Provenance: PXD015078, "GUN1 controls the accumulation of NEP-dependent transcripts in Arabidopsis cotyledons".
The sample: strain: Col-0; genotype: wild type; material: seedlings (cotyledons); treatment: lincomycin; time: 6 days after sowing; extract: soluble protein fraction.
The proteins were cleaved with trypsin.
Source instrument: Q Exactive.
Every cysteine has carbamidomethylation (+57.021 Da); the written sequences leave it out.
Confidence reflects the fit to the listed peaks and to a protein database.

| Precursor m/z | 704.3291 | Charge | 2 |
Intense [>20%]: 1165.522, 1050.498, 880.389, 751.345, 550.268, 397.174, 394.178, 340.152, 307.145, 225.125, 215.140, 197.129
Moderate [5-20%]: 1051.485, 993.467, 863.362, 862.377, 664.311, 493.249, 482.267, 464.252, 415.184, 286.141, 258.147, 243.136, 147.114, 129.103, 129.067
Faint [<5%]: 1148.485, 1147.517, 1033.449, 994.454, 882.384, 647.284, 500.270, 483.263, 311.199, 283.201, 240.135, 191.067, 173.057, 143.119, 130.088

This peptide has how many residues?
It contains 13 residues.

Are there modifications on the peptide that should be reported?
No, nothing to report.

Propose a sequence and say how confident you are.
{"EIDGLESNGVSCK": "secure, 99%"}

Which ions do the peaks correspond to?
147.114,y1
307.145,y2
394.178,y3
493.249,y4
550.268,y5
664.311,y6
751.345,y7
880.389,y8
993.467,y9
1050.498,y10
1165.522,y11
243.136,b2
415.184,b4
129.103,y1-H2O
130.088,y1-NH3
647.284,y6-NH3
862.377,y8-H2O
863.362,y8-NH3
1147.517,y11-H2O
1148.485,y11-NH3
225.125,b2-H2O
340.152,b3-H2O
397.174,b4-H2O
215.140,a2
173.057,internal-DG
286.141,internal-IDG

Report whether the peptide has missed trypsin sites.
The peptide contains none.

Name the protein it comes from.
Adenylosuccinate synthetase, chloroplastic (PURA, Q96529), residues 148 to 160.

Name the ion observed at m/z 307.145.
It is y2 at m/z 307.145: the last 2 residues (CK), charge 1+.

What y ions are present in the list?
y1, y2, y3, y4, y5, y6, y7, y8, y9, y10 and y11.